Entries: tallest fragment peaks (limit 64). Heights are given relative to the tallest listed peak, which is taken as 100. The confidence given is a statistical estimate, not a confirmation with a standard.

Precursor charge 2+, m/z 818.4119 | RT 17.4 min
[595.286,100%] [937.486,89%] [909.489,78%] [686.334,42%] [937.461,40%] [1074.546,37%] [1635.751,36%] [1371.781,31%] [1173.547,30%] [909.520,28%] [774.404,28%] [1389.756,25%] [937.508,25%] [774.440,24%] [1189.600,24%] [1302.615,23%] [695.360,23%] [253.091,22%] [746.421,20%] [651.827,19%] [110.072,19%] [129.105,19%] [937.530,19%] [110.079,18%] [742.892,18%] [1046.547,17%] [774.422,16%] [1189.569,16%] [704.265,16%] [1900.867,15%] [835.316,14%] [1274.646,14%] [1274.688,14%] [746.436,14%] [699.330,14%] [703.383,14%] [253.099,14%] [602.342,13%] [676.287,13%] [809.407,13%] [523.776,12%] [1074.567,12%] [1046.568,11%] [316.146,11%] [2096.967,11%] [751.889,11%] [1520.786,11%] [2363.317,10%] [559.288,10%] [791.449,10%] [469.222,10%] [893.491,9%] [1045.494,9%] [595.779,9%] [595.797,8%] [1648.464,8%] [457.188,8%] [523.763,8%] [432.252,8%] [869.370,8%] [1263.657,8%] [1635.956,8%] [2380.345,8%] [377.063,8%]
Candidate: FQRGLTAYHDISLD - firm, 99%
Formula: C73H110N20O23
Precursor error: +2.4 ppm
Explained intensity: 41%
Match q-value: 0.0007
Protein match: Integral membrane protein 2C (ITM2C, Q9NQX7)
Protein positions: 148-161
Taxon: Homo sapiens
Neutral mass: 1634.809 Da
Stretches of unproven order: F1-L5, S12-L13
Peak assignments:
110.072: immonium H
316.146: y3-18
595.286: b10^2
602.342: b5
651.827: b11^2
686.334: b12-18^2
699.330: y6
703.383: b6
742.892: b13-18^2
751.889: b13^2
774.422: b7
809.407: p-18^2
909.489: a8
937.486: b8
1046.547: a9
1074.546: b9
1189.569: b10

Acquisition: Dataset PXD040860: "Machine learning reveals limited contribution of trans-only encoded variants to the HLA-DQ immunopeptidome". The sample under study is from Homo sapiens. Protease: none. The spectra were recorded on TripleTOF 5600.